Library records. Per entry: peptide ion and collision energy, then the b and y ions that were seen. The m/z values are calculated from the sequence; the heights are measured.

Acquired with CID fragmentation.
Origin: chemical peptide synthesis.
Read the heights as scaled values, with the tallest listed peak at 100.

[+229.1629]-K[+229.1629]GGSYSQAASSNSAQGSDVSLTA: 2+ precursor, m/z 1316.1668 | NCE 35
  587.428,4 "b1"
  701.471,3 "b3"
  788.503,3 "b4"
  798.923,1 "b12++"
  842.439,2 "b13++"
  877.426,4 "y9"
  877.957,1 "b14++"
  941.987,19 "b15++"
  948.463,3 "y10"
  951.566,7 "b5"
  970.497,7 "b16++"
  1014.013,8 "b17++"
  1035.495,2 "y11"
  1038.598,3 "b6"
  1071.527,100 "b18++"
  1121.061,48 "b19++"
  1149.538,3 "y12"
  1164.577,30 "b20++"
  1166.657,12 "b7"
  1221.119,45 "b21++"
  1236.570,7 "y13"
  1237.694,25 "b8"
  1271.643,40 "b22++"
  1308.731,4 "b9"
  1394.639,6 "y15"
  1395.763,10 "b10"
  1465.677,3 "y16"
  1482.795,7 "b11"
  1596.838,10 "b12"
  1680.767,1 "y18"
  1683.870,10 "b13"
  1754.907,13 "b14"
  1843.830,1 "y19"
  1882.966,14 "b15"
  1939.987,2 "b16"

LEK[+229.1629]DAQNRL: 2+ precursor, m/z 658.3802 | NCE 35
  530.305,2 "y4"
  537.317,26 "y7++"
  592.833,9 "b8++"
  600.392,4 "b3"
  601.342,100 "y5"
  715.419,54 "b4"
  716.369,25 "y6"
  786.456,2 "b5"
  914.514,3 "b6"
  1028.557,1 "b7"

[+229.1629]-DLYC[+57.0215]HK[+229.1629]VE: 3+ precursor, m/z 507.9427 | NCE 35
  247.129,11 "y2"
  345.197,22 "b1"
  371.226,33 "y4++"
  451.242,17 "y5++"
  459.721,100 "b5++"
  589.315,28 "y7++"
  604.387,72 "y3"
  621.345,56 "b3"
  638.350,61 "b6++"
  741.446,33 "y4"
  781.375,83 "b4"

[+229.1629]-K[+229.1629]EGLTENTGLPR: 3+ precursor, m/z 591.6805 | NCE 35
  175.119,4 "y1"
  272.172,13 "y2"
  294.218,11 "b1++"
  358.739,57 "b2++"
  385.256,2 "y3"
  387.250,39 "b3++"
  442.277,15 "y4"
  443.792,33 "b4++"
  444.233,13 "y8++"
  494.316,22 "b5++"
  543.325,13 "y5"
  558.837,41 "b6++"
  615.858,24 "b7++"
  657.368,50 "y6"
  666.382,20 "b8++"
  694.893,100 "b9++"
  751.435,65 "b10++"
  773.492,7 "b3"
  786.410,28 "y7"
  799.961,30 "b11++"
  886.576,4 "b4"
  887.458,30 "y8"
  1000.542,4 "y9"
  1057.564,24 "y10"
  1186.606,7 "y11"

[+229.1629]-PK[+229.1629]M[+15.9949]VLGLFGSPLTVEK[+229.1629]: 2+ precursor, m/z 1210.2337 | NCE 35
  376.276,29 "y1"
  505.318,48 "y2"
  530.316,2 "y8++"
  603.850,2 "y9++"
  604.387,15 "y3"
  680.925,1 "b8++"
  684.481,16 "b2"
  688.903,2 "y11++"
  705.434,34 "y4"
  709.436,4 "b9++"
  745.445,3 "y12++"
  752.952,10 "b10++"
  794.979,3 "y13++"
  801.478,5 "b11++"
  818.518,8 "y5"
  831.516,9 "b3"
  858.020,7 "b12++"
  868.497,9 "y14++"
  908.544,7 "b13++"
  915.571,100 "y6"
  930.585,32 "b4"
  958.078,7 "b14++"
  1002.603,33 "y7"
  1022.599,23 "b15++"
  1043.669,29 "b5"
  1047.126,2 "y15++"
  1059.625,65 "y8"
  1100.690,22 "b6"
  1213.774,11 "b7"
  1319.777,20 "y10"
  1360.843,35 "b8"
  1376.799,77 "y11"
  1417.864,15 "b9"
  1489.883,35 "y12"
  1504.896,54 "b10"
  1588.951,24 "y13"
  1715.033,20 "b12"
  1735.987,8 "y14"
  1816.081,11 "b13"
  1915.149,20 "b14"

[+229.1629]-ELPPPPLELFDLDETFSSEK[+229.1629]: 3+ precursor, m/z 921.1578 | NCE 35
  359.213,13 "b1"
  376.276,100 "y1"
  464.253,5 "y6++"
  472.297,78 "b2"
  505.318,68 "y2"
  528.774,21 "y7++"
  569.350,14 "b3"
  586.288,17 "y8++"
  592.350,54 "y3"
  642.830,25 "y9++"
  666.402,11 "b4"
  679.382,79 "y4"
  700.343,9 "y10++"
  763.455,13 "b5"
  773.877,18 "y11++"
  826.451,59 "y5"
  830.419,43 "y12++"
  860.508,8 "b6"
  894.941,28 "y13++"
  927.498,21 "y6"
  973.592,12 "b7"
  1000.009,18 "y15++"
  1048.536,8 "y16++"
  1056.541,12 "y7"
  1097.062,1 "y17++"
  1102.635,18 "b8"
  1145.588,3 "y18++"
  1171.568,16 "y8"
  1215.719,20 "b9"
  1284.652,8 "y9"
  1362.787,17 "b10"
  1399.679,7 "y10"
  1477.814,4 "b11"
  1590.898,13 "b12"
  1705.925,11 "b13"
  1834.968,3 "b14"

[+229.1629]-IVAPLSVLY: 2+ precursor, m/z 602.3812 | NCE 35
  295.165,36 "y2"
  442.323,3 "b2"
  481.266,3 "y4"
  691.403,6 "y6"
  723.497,8 "b5"
  810.529,14 "b6"
  909.597,100 "b7"
  1022.681,3 "b8"